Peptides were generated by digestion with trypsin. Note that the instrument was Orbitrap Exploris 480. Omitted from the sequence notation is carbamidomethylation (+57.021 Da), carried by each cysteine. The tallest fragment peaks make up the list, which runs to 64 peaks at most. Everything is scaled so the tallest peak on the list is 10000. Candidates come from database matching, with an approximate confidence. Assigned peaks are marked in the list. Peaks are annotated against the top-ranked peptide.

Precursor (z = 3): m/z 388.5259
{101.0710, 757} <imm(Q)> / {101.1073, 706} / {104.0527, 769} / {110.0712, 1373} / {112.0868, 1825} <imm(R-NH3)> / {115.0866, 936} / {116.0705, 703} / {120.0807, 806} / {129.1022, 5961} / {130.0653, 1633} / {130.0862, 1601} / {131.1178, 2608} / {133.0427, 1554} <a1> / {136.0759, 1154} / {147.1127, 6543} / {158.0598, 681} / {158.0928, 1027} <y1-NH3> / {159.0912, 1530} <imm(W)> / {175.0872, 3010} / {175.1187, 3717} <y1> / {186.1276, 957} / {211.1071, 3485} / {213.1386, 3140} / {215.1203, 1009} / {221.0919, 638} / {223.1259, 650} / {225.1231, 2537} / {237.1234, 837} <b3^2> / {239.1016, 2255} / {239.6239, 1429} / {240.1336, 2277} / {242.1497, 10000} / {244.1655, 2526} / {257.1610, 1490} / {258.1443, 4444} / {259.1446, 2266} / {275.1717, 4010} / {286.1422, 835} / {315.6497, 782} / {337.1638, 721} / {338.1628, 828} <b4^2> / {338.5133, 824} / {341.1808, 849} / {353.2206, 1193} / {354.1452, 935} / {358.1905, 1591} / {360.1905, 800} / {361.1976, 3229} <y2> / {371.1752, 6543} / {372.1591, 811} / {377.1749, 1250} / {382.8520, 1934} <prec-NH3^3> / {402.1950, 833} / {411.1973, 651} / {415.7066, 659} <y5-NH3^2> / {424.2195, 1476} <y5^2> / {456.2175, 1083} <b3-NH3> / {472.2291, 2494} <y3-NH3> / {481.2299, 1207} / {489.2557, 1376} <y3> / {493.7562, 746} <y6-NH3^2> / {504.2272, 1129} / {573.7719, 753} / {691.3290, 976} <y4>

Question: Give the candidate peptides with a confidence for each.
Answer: CRRW[Oxidation]QWR, probability 90%

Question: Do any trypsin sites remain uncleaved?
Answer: Missed cleavages: 2; C-terminal to R2 and R3.

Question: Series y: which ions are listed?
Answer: y1, y2, y3, y4 and y5.